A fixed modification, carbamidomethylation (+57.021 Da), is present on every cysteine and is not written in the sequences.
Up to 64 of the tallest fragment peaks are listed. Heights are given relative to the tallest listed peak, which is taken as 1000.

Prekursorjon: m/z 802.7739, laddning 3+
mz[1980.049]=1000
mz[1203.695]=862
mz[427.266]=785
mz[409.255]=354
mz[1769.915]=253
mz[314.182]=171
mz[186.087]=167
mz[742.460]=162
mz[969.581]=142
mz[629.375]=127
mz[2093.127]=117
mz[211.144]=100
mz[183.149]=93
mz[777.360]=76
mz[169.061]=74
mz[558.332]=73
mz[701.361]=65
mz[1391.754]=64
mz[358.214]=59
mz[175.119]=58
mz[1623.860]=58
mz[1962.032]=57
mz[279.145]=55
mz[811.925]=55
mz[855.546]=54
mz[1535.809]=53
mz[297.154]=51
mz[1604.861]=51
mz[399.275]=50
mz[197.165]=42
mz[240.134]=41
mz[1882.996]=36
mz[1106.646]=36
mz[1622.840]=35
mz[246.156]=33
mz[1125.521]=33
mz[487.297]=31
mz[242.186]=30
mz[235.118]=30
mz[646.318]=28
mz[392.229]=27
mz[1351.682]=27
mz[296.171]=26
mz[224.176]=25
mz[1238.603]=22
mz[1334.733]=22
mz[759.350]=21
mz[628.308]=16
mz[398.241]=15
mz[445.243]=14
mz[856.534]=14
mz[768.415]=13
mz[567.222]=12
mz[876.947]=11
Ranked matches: {"GQKLPIFSGSGMPHNILAAQIAR": "99%"}
Protein's organism: Nitrososphaera viennensis | Neutral mass: 2405.300 Da
Annotation: {"b2-17": 169.061, "y1": 175.119, "LP-28 internal": 183.149, "b2": 186.087, "LP internal": 211.144, "PH internal": 235.118, "KL internal": 242.186, "y2": 246.156, "b3-18": 296.171, "b3-17": 297.154, "b3": 314.182, "PIF internal": 358.214, "a4": 399.275, "b4-18": 409.255, "b4": 427.266, "PIFS internal": 445.243, "y4": 487.297, "y5": 558.332, "y6": 629.375, "y7": 742.460, "y15^2+": 768.415, "y16^2+": 811.925, "y8": 855.546, "y17-17^2+": 876.947, "y9": 969.581, "y10": 1106.646, "y11": 1203.695, "y12": 1334.733, "y13": 1391.754, "y15": 1535.809, "y16": 1622.840, "y17": 1769.915, "y18": 1882.996, "y19-18": 1962.032, "y19": 1980.049, "y20": 2093.127}

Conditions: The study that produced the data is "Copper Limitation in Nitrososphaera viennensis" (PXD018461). The sample analysed here came from Nitrososphaera viennensis EN76. Recorded for this sample: strain: EN76; material: cells; treatment: copper limitation (TETA chelator); time: 13 days; extract: TRIzol protein extract. Enzyme: trypsin. Recorded on Q Exactive Plus. The peak lists were processed by MaxQuant, which moves fragments of known charge to their 1+ m/z.